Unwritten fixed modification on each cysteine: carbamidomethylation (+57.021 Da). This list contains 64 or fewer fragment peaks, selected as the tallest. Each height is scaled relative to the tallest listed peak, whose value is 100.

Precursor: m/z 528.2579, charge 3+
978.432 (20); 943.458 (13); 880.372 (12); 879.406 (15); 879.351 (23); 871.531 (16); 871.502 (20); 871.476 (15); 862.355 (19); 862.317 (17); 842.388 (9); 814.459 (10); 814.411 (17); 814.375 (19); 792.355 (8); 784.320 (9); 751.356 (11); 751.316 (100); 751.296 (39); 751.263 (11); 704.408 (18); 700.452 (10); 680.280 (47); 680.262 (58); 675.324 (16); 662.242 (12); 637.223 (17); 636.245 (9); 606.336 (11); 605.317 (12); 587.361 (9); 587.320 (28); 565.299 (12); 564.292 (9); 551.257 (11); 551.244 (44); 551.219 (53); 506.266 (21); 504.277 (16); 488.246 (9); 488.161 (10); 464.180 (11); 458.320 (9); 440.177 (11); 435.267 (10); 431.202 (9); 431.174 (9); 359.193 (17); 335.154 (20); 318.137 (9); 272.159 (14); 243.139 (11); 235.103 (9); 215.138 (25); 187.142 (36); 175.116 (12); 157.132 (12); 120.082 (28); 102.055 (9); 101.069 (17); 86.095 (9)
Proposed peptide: TLGVSFVQAESECR
Confidence: 99%
Other contenders: -
Mods: only the fixed ones; Precursor mass error: +3.9 ppm; Protein match: Coiled-coil domain-containing protein 22 (CCDC22, O60826); Species: Homo sapiens; Neutral mass: 1581.752 Da; Residues whose order the peaks leave open: T1-L2, V4-F6
Fragment annotation: 86.095 immonium L/I, 101.069 immonium Q, 102.055 immonium E, 120.082 immonium F, 175.116 y1, 187.142 a2, 215.138 b2, 272.159 b3, 335.154 y2, 431.174 y7-H2O++, 440.177 y7++, 464.180 y3, 551.219 y4, 587.320 b6-H2O, 605.317 b6, 662.242 y5-H2O, 680.262 y5, 704.408 b7, 751.296 y6, 814.459 b8-H2O, 862.317 y7-NH3, 879.351 y7, 978.432 y8

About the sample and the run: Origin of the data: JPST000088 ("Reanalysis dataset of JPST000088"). Biological source: Homo sapiens. Proteolytic enzyme: trypsin. Instrument used: TripleTOF 5600.